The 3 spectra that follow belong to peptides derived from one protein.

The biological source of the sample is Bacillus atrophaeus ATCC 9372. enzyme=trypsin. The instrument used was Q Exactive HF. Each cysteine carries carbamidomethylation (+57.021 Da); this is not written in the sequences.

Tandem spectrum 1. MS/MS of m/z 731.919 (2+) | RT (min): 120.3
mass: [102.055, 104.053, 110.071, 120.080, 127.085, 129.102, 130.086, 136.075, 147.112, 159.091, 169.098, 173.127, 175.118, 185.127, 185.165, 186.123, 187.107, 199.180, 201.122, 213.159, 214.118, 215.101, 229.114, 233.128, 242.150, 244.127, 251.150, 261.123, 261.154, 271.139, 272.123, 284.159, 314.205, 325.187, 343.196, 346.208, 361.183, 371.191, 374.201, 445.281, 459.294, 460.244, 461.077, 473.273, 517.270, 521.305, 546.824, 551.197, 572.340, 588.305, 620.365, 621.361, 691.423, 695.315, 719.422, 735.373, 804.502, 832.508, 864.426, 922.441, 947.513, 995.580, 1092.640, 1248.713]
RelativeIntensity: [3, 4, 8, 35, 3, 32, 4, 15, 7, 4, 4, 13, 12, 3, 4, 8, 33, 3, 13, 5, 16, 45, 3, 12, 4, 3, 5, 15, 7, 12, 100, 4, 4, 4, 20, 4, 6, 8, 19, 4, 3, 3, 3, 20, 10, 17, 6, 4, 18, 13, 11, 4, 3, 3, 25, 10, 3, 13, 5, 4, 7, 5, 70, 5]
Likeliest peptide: N[+0.9840]VGVPYIVVFLNK (confidence 98%)
Marked peaks: 120.08 immonium F | 129.10 y1-H2O | 130.09 y1-NH3 | 136.08 immonium Y | 147.11 y1 | 185.17 IV-CO internal | 187.11 a2 | 213.16 IV internal | 215.10 b2 | 233.13 PY-CO internal | 244.13 a3 | 261.12 PY internal | 261.15 y2 | 272.12 b3 | 343.20 a4 | 346.21 VVF internal | 371.19 b4 | 459.29 IVVF internal | 473.27 VPYI internal | 521.31 y4 | 546.82 y9++ | 572.34 PYIVV internal | 995.58 y8 | 1092.64 y9

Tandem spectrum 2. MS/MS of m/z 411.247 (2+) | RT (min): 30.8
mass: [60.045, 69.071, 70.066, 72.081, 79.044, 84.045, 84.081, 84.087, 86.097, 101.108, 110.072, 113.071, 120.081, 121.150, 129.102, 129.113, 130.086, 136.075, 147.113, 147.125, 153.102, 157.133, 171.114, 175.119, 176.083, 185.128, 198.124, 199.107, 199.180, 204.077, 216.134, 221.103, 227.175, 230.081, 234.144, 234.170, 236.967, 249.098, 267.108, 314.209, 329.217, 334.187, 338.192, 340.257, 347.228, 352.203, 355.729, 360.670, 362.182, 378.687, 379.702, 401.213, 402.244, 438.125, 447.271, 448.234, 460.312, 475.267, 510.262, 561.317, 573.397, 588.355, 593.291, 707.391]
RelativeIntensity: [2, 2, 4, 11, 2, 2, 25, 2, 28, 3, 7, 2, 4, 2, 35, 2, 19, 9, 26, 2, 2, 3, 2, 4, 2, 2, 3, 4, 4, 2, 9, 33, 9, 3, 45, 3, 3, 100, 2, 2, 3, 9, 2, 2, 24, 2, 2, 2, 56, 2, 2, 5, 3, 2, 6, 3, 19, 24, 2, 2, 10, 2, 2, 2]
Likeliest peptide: [-18.0106]-EHILLSK (confidence 90%)
Marked peaks: 60.05 immonium S | 84.05 a1 | 84.08 immonium K-NH3 | 86.10 immonium L/I | 101.11 immonium K | 110.07 immonium H | 129.10 y1-H2O | 130.09 y1-NH3 | 147.11 y1 | 199.18 IL-CO internal | 216.13 y2-H2O | 221.10 a2 | 227.18 IL internal | 234.14 y2 | 249.10 b2 | 314.21 LLS internal | 329.22 y3-H2O | 334.19 a3 | 338.19 b6++ | 340.26 ILL internal | 347.23 y3 | 355.73 y6++ | 362.18 b3 | 402.24 parent-H2O++ | 447.27 a4 | 460.31 y4 | 475.27 b4 | 573.40 y5 | 588.36 b5

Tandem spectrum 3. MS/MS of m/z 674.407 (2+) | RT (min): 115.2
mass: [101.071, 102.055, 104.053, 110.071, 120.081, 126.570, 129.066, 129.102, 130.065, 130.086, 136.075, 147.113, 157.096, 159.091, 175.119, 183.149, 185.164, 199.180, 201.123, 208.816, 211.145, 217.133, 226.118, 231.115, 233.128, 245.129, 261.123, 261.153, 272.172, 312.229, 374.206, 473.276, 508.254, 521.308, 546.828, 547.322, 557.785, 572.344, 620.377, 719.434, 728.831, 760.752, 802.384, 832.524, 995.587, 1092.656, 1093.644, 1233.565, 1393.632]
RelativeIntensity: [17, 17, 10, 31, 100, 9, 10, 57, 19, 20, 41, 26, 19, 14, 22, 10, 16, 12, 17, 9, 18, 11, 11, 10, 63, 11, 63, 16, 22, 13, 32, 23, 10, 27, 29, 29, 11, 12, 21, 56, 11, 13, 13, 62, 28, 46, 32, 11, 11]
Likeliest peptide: VGVPYIVVFLNK (confidence 99%)
Marked peaks: 120.08 immonium F | 129.10 a2 | 130.09 y1-NH3 | 136.08 immonium Y | 147.11 y1 | 157.10 b2 | 233.13 PY-CO internal | 261.12 PY internal | 261.15 y2 | 312.23 IVV internal | 374.21 PYI internal | 473.28 VPYI internal | 521.31 y4 | 546.83 y9++ | 572.34 PYIVV internal | 620.38 y5 | 719.43 y6 | 832.52 y7 | 995.59 y8 | 1092.66 y9

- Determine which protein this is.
  Elongation factor Tu (tuf, A0ABN3ZL50).

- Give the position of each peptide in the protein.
  EHILLSK (119-125), NVGVPYIVVFLNK (126-138), VGVPYIVVFLNK (127-138).

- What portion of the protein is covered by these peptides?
  Residue count: 20 covered of 396 total (5%).